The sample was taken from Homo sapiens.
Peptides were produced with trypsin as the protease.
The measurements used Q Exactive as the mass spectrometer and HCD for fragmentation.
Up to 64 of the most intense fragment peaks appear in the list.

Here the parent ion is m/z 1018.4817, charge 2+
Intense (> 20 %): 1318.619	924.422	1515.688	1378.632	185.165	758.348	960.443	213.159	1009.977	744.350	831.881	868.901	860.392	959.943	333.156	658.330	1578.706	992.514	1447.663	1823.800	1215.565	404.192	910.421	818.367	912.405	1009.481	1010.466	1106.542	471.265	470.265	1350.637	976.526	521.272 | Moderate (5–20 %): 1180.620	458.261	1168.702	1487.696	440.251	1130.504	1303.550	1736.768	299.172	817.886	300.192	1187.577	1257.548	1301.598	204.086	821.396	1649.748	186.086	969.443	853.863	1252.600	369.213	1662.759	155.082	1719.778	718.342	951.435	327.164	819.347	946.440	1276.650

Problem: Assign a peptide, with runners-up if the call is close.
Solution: IVSSAMEPDREYHFGQAV 99%

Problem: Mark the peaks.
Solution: a2 185.165 | GQ internal 186.086 | b2 213.159 | y3-H2O 299.172 | b3 300.192 | FGQ internal 333.156 | b4-H2O 369.213 | FGQA internal 404.192 | b5-H2O 440.251 | b5 458.261 | y5 521.272 | y6 658.330 | b7 718.342 | b13^2 758.348 | y7 821.396 | b14^2 831.881 | b15^2 860.392 | y16^2 912.405 | b16^2 924.422 | b17-NH3^2 951.435 | b17^2 959.943 | b17^2 iso1 960.443 | prec-H2O^2 1009.481 | prec-NH3^2 1009.977 | y9 1106.542 | a11 1187.577 | b11 1215.565 | y11-NH3 1301.598 | y11 1318.619 | a12 1350.637 | b12 1378.632 | y12 1447.663 | a13 1487.696 | b13 1515.688 | y13 1578.706 | y14 1649.748 | b14 1662.759 | b15 1719.778 | y15 1736.768 | y16 1823.800

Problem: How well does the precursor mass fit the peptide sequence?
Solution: Compared with the calculated m/z (1018.4807), the error amounts to +0.9 ppm.

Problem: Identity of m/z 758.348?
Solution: m/z 758.348 is labelled b13^2, which refers to the first 13 residues (IVSSAMEPDREYH), charge 2+.

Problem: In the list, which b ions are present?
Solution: b2, b3, b5, b7, b11, b12, b13, b14, b15, b16 and b17.